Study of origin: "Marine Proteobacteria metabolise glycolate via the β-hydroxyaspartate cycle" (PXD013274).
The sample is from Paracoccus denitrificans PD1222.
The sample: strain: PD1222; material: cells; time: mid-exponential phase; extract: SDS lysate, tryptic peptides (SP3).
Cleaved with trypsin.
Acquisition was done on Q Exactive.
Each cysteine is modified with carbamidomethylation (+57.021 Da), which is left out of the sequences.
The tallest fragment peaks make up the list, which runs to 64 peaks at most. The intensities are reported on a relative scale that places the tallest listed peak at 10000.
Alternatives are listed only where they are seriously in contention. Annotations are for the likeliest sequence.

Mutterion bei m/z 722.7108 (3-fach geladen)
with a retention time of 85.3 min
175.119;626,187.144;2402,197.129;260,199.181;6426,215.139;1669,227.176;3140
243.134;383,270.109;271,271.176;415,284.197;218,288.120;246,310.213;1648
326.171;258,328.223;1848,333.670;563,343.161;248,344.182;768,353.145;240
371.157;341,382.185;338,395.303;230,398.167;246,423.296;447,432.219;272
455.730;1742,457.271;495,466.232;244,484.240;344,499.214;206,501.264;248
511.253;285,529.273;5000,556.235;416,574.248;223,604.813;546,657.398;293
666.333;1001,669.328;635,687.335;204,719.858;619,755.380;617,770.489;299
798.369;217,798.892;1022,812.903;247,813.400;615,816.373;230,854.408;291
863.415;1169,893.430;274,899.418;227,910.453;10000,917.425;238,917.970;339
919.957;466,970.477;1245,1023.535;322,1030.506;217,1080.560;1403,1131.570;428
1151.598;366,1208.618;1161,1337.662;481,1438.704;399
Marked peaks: 175.119 is y1, 187.144 is int IT-28, 197.129 is int IT-18, 199.181 is a2, 215.139 is int IT, 227.176 is b2, 243.134 is int LE, 270.109 is int ESA-18, 288.120 is int ESA, 310.213 is b3-18, 326.171 is int TLE-18, 328.223 is b3, 333.670 is y6^2+, 344.182 is int TLE, 382.185 is int PFH, 423.296 is b4-18, 432.219 is y4, 455.730 is y8^2+, 529.273 is y5, 604.813 is y12^2+, 666.333 is y6, 669.328 is y13^2+, 719.858 is y14^2+, 755.380 is y15^2+, 798.892 is y16^2+, 813.400 is y7, 854.408 is y17-18^2+, 863.415 is y17^2+, 893.430 is y8-17, 910.453 is y8, 919.957 is y18^2+, 970.477 is y19^2+, 1023.535 is y9, 1080.560 is y10, 1151.598 is y11, 1208.618 is y12, 1337.662 is y13, 1438.704 is y14
Putative IDs:
#1 LITLESATEGAGIPFHPGAER (99%)
Precursor error: -0.5 ppm
Share of listed intensity explained: 87%
Bond coverage: 17 of 20
Protein's organism: Paracoccus denitrificans
Residues whose order the peaks leave open: G18-E20